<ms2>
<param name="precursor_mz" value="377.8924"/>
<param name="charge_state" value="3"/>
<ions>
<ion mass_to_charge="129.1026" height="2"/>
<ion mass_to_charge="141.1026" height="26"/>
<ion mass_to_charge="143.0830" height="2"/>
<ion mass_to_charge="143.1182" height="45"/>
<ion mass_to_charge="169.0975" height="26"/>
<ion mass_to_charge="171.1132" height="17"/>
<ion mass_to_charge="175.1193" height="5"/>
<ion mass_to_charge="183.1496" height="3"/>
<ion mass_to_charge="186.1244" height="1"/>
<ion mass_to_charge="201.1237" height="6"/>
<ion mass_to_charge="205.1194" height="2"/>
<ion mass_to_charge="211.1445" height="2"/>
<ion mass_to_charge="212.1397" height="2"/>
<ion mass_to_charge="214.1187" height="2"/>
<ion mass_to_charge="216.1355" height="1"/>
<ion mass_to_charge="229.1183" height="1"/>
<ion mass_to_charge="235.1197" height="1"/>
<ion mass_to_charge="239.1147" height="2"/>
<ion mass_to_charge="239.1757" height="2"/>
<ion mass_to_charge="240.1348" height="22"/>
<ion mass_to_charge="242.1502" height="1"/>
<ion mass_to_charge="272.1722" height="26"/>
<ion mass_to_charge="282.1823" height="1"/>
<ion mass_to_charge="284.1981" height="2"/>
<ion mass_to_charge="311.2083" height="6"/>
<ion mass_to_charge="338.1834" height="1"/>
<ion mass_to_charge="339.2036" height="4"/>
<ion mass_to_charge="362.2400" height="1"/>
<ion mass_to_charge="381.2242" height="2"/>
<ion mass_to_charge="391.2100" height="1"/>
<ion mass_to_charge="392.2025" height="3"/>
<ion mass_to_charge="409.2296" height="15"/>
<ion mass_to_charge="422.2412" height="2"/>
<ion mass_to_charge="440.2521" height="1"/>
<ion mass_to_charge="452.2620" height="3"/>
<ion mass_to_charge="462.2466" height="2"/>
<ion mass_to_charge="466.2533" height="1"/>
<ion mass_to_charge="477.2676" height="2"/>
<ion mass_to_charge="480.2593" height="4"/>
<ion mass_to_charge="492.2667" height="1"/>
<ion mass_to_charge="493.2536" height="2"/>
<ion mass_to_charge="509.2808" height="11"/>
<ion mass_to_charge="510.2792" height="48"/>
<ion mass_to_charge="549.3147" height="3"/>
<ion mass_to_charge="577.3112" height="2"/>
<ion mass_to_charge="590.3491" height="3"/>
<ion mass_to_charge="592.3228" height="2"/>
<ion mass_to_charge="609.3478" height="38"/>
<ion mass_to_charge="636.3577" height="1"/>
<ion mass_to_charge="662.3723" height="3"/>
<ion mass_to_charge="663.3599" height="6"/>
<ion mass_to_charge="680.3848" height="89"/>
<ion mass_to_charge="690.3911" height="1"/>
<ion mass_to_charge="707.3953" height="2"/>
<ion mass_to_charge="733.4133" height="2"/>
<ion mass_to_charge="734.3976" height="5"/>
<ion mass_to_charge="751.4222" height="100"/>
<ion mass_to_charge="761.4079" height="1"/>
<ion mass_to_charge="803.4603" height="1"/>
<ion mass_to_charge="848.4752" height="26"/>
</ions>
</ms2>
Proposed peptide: GLLPAAVTHPR
ID confidence: firm
Molecular formula: C51H86N16O13
Calculated mass: 1130.6560 Da
Intensity explained: 90%
Bonds covered: 9 of 10
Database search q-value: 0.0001
Protein: Coatomer subunit beta' (LOC113504086, A0A7E5WNS7)
Protein positions: 866-876
Organism: Trichoplusia ni
Measured neutral mass: 1130.655 Da
Order not fixed by the main ion series: G1-L2
Interpreted peaks: y1 = 175.1193, y2 = 272.1722, y3 = 409.2296, y3++ = 205.1194, y4 = 510.2792, y5 = 609.3478, y6 = 680.3848, y7 = 751.4222, y8 = 848.4752, b2 = 171.1132, b3 = 284.1981, y3-NH3 = 392.2025, y4-H2O = 492.2667, y4-NH3 = 493.2536, y5-NH3 = 592.3228, y6-H2O = 662.3723, y6-NH3 = 663.3599, y7-H2O = 733.4133, y7-NH3 = 734.3976, a2 = 143.1182, internal PA-CO = 141.1026, internal AA = 143.0830, internal PA = 169.0975, internal LP-CO = 183.1496, internal VT = 201.1237, internal LP = 211.1445, internal HP = 235.1197, internal TH = 239.1147, internal PAA = 240.1348, internal AAV = 242.1502, internal LPA = 282.1823, internal VTH = 338.1834, internal PAAV = 339.2036, internal PAAVT = 440.2521, internal PAAVTH = 577.3112

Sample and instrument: Organisms in this study: Spodoptera frugiperda and Trichoplusia ni. Experimental condition: strain: High Five; material: cells; extract: tryptic peptides, high pH reversed-phase prefractionated; method: MaxQuant Andromeda peak list, HCD FTMS. enzyme=trypsin. Fragment peaks have been charge-reduced to 1+ wherever their charge could be determined.